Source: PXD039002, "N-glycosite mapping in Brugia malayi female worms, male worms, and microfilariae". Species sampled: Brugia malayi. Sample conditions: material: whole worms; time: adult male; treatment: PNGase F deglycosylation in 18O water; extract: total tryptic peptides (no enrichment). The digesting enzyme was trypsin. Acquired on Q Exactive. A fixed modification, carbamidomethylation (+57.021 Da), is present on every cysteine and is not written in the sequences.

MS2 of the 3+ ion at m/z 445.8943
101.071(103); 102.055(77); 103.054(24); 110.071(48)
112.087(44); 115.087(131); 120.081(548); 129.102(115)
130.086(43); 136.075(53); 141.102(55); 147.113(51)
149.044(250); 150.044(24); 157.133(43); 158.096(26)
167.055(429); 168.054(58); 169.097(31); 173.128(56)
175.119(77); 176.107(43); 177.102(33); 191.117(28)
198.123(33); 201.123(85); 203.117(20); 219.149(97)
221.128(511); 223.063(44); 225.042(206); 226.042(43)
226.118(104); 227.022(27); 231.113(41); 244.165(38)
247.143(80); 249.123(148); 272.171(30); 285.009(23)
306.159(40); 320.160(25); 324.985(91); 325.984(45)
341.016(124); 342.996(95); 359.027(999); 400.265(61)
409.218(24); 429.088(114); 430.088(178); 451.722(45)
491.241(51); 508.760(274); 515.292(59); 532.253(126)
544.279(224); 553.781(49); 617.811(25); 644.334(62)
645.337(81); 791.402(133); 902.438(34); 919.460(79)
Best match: TFAPQFEDRPK (near certain)
Modifications: none
Molecular formula: C61H90N16O18
Calculated mass: 1334.6619 Da
Intensity explained: 39%
Bonds covered: 10 of 10
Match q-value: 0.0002
Explained peaks: 147.113: y1 | 244.165: y2 | 400.265: y3 | 515.292: y4 | 644.334: y5 | 791.402: y6 | 919.460: y7 | 508.760: y8(2+) | 544.279: y9(2+) | 617.811: y10(2+) | 249.123: b2 | 320.160: b3 | 129.102: y1-18 | 130.086: y1-17 | 902.438: y7-17 | 451.722: y7-17(2+) | 231.113: b2-18 | 221.128: a2 | 101.071: immonium Q | 102.055: immonium E | 112.087: immonium R-17 | 120.081: immonium F